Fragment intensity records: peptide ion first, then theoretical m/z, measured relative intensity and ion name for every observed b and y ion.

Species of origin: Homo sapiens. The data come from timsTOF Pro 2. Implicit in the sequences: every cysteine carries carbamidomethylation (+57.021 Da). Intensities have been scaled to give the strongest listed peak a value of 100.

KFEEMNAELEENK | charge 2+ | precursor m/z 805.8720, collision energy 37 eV
moz=261.156 h=100 annotation=y2;
moz=390.198 h=58 annotation=y3;
moz=405.213 h=46 annotation=b3;
moz=519.241 h=53 annotation=y4;
moz=534.256 h=7 annotation=b4;
moz=632.325 h=18 annotation=y5;
moz=665.296 h=39 annotation=b5;
moz=779.339 h=36 annotation=b6;
moz=832.405 h=23 annotation=y7;
moz=850.376 h=47 annotation=b7;
moz=946.448 h=45 annotation=y8;
moz=979.419 h=32 annotation=b8;
moz=1077.488 h=16 annotation=y9;
moz=1092.503 h=15 annotation=b9;
moz=1206.531 h=9 annotation=y10;
moz=1221.546 h=20 annotation=b10;
moz=1335.573 h=22 annotation=y11;
moz=1350.588 h=7 annotation=b11

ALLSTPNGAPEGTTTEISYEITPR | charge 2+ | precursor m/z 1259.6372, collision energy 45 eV
moz=272.172 h=100 annotation=y2;
moz=298.213 h=59 annotation=b3;
moz=615.346 h=29 annotation=y5;
moz=825.446 h=38 annotation=b9;
moz=978.525 h=46 annotation=y8

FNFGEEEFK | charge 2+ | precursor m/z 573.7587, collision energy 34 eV
moz=262.119 h=53 annotation=b2;
moz=294.181 h=65 annotation=y2;
moz=423.224 h=48 annotation=y3;
moz=466.208 h=4 annotation=b4;
moz=552.266 h=60 annotation=y4;
moz=681.309 h=51 annotation=y5;
moz=738.330 h=82 annotation=y6;
moz=853.336 h=20 annotation=b7;
moz=885.399 h=100 annotation=y7;
moz=999.442 h=40 annotation=y8;
moz=1000.405 h=21 annotation=b8

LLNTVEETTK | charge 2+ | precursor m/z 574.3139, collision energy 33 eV
moz=227.175 h=84 annotation=b2;
moz=341.218 h=51 annotation=b3;
moz=349.208 h=54 annotation=y3;
moz=478.251 h=96 annotation=y4;
moz=607.293 h=80 annotation=y5;
moz=706.362 h=100 annotation=y6;
moz=807.409 h=83 annotation=y7;
moz=921.452 h=59 annotation=y8;
moz=1034.536 h=26 annotation=y9

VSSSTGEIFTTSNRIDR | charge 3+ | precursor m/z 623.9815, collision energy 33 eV
moz=555.289 h=28 annotation=y9++;
moz=559.331 h=35 annotation=y4;
moz=704.863 h=34 annotation=y12++;
moz=755.386 h=65 annotation=y13++;
moz=798.902 h=32 annotation=y14++;
moz=842.418 h=68 annotation=y15++;
moz=885.935 h=100 annotation=y16++;
moz=908.436 h=32 annotation=b9

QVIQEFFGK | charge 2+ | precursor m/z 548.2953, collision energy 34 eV
moz=341.218 h=26 annotation=b3;
moz=351.203 h=53 annotation=y3;
moz=498.271 h=87 annotation=y4;
moz=598.320 h=100 annotation=b5;
moz=627.314 h=73 annotation=y5;
moz=755.372 h=12 annotation=y6;
moz=868.456 h=87 annotation=y7;
moz=949.478 h=64 annotation=b8